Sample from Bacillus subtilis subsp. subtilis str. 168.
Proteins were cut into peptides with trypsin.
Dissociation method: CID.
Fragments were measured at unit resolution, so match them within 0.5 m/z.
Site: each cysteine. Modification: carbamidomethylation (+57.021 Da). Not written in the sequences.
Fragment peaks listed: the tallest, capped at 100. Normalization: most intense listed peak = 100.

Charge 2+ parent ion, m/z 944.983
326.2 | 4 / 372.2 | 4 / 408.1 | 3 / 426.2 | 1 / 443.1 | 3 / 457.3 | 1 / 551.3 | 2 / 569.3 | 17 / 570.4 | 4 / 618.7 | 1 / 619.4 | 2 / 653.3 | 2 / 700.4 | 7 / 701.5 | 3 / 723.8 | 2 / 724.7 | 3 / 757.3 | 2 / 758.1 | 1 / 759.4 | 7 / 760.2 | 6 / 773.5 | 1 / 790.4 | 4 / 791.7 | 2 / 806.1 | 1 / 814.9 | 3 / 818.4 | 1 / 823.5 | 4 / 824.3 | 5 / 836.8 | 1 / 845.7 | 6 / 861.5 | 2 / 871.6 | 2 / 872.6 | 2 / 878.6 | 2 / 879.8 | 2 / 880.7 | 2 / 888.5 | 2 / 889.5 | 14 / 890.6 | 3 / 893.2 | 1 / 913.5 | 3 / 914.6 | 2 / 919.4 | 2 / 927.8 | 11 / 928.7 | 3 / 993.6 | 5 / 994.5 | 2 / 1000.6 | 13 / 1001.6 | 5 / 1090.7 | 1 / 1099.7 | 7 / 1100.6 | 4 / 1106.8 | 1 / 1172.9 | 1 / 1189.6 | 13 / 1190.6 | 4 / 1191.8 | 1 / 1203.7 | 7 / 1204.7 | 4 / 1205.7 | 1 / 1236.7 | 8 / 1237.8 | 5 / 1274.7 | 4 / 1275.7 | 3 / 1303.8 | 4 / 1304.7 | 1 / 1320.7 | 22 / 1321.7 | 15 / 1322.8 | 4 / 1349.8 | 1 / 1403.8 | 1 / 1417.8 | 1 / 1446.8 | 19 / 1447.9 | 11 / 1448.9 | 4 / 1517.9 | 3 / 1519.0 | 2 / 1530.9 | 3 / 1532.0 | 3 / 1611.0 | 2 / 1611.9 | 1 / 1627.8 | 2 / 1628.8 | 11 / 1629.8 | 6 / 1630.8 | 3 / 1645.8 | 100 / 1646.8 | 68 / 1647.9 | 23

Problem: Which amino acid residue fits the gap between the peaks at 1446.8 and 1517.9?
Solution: Difference 71.1, in line with alanine (A) (residue mass 71.0).

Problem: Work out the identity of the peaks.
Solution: 372.2 is b3 | 426.2 is b4-NH3 | 443.1 is b4 | 569.3 is y5 | 570.4 is y5 isotope | 653.3 is b6 | 700.4 is y6 | 701.5 is y6 isotope | 759.4 is y14(2+) | 790.4 is b7 | 889.5 is b8 | 890.6 is b8 isotope | 913.5 is y8 | 914.6 is y8 isotope | 1000.6 is y9 | 1001.6 is y9 isotope | 1099.7 is y10 | 1100.6 is y10 isotope | 1189.6 is b11 | 1190.6 is b11 isotope | 1236.7 is y11 | 1237.8 is y11 isotope | 1320.7 is b12 | 1321.7 is b12 isotope | 1446.8 is y13 | 1447.9 is y13 isotope | 1517.9 is y14 | 1519.0 is y14 isotope | 1530.9 is b14 | 1532.0 is b14 isotope | 1628.8 is b15-NH3 | 1645.8 is b15

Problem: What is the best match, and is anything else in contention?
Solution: {"NQEAPIHVSNVMPLDPK": "99%"}

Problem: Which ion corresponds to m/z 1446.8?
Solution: That's y13 at m/z 1446.8, in other words the last 13 residues (PIHVSNVMPLDPK), charge 1+.